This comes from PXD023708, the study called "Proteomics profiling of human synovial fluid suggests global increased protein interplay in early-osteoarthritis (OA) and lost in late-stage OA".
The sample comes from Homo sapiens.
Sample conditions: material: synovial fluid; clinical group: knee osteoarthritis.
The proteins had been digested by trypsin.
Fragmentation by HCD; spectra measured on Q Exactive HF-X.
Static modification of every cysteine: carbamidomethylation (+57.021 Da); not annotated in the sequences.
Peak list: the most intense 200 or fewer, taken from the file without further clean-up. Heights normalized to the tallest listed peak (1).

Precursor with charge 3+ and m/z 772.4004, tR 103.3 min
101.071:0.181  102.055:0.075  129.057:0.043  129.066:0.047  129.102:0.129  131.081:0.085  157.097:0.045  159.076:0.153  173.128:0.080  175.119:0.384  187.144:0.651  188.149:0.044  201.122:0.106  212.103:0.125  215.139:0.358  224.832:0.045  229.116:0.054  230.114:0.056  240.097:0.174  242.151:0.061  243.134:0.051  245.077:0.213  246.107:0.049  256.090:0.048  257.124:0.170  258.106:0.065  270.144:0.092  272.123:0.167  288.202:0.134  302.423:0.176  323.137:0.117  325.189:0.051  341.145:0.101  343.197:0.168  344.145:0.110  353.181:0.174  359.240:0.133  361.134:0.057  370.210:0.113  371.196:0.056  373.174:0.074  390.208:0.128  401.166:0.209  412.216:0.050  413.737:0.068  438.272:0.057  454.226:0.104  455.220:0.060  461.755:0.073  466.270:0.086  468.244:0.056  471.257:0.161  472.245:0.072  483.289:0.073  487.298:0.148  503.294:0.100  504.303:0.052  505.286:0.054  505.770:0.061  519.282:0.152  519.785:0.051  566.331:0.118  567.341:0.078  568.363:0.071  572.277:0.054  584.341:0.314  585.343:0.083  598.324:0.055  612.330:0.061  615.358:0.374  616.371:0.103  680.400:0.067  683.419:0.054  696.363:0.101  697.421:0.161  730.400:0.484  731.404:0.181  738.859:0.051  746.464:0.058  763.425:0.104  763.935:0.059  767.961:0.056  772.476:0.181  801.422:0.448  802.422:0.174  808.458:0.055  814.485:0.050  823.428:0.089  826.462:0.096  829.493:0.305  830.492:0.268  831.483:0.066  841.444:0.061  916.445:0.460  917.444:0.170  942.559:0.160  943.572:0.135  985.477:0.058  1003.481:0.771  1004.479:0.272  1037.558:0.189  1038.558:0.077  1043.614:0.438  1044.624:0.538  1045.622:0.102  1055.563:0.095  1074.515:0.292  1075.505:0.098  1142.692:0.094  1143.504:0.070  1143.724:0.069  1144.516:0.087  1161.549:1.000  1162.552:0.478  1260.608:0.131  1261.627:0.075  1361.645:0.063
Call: TIQQLLEQTVSASDADQQALR (confident, 99%)
Calculated mass: 2314.1765 Da | Mass error: +1.3 ppm | Protein: Inter-alpha-trypsin inhibitor heavy chain H4 (ITIH4, Q14624) | Organism: Homo sapiens | Stretches of unproven order: T1-I2, A15-D16
Fragment annotation:
101.071,Q immonium
102.055,E immonium
131.081,int(SA-CO)
159.076,int(SA)
173.128,int(TV-CO)
175.119,y1
187.144,a2
188.149,a2 13C
201.122,int(TV)
212.103,int(QT-H2O)
215.139,b2
230.114,int(QT)
240.097,int(EQ-H2O)
242.151,int(IQ)
243.134,int(LE)
246.107,int(SAS)
257.124,int(QQ)
258.106,int(EQ)
288.202,y2
325.189,b3-H2O
343.197,b3
359.240,y3
361.134,int(SASD)
370.210,int(IQQ)
454.226,b4-NH3
471.257,b4
483.289,int(IQQL)
487.298,y4
566.331,b5-H2O
572.277,y11-H2O^2+
584.341,b5
585.343,b5 13C
598.324,y5-NH3
615.358,y5
680.400,b6-NH3
697.421,b6
801.422,y7
802.422,y7 13C
808.458,b7-H2O
826.462,b7
916.445,y8
917.444,y8 13C
985.477,y9-H2O
1003.481,y9
1004.479,y9 13C
1037.558,b9-H2O
1038.558,b9-H2O 13C
1055.563,b9
1074.515,y10
1144.516,y11-NH3
1161.549,y11
1162.552,y11 13C
1260.608,y12
1361.645,y13